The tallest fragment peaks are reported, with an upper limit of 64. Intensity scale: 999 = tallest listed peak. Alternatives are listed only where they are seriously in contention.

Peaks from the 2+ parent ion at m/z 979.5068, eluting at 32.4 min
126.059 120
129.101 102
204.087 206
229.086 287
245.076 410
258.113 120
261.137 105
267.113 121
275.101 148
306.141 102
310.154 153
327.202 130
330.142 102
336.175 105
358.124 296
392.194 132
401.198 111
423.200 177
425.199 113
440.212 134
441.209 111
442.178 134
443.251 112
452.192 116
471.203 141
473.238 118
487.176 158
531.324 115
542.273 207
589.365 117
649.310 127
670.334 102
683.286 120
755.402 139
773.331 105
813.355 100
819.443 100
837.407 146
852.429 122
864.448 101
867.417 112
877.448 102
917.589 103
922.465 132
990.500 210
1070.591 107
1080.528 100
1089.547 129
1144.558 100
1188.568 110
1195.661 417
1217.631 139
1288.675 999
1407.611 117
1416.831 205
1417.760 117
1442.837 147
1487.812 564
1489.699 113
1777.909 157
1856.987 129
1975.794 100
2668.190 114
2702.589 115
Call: [+42.0106]-ADEIAKAQVARPGGDTIFG
How sure: 90%
PTMs: acetylation on the N-terminus | Chemical formula: C85H136N24O29 | Monoisotopic mass: 1956.9905 Da | Precursor error: +4.4 ppm | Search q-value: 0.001 | Organism: Homo sapiens | Residues the ladder does not order: A1-D2, A5-K6, A10-R11, P12-G19
Identified fragments: 229.09 b(2)+ | 330.14 a(3)+ | 358.12 b(3)+ | 471.20 b(4)+ | 670.33 b(6)+ | 852.43 b(8)-NH3+ | 990.50 y(10)+ | 1089.55 y(11)+ | 1195.66 b(11)+ | 1217.63 y(12)+ | 1288.68 y(13)+ | 1487.81 y(15)+

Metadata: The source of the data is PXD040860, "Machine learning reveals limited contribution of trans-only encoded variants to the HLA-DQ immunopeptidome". Source organism: Homo sapiens. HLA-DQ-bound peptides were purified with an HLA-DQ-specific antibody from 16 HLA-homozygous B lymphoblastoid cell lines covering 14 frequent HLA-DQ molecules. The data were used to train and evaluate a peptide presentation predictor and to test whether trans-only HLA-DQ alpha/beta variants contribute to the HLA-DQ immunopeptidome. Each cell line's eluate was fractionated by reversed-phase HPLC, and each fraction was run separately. Sample details: run type: fraction series; strain: IHW09100; material: HLA-homozygous B lymphoblastoid cells; medium: RPMI with 15% fetal bovine serum and sodium pyruvate; extract: HLA-DQ-bound peptides (SPVL3 antibody affinity eluate); fraction: RP-HPLC fraction 22. The peptides were not produced by a protease digestion step. Acquisition instrument: TripleTOF 5600.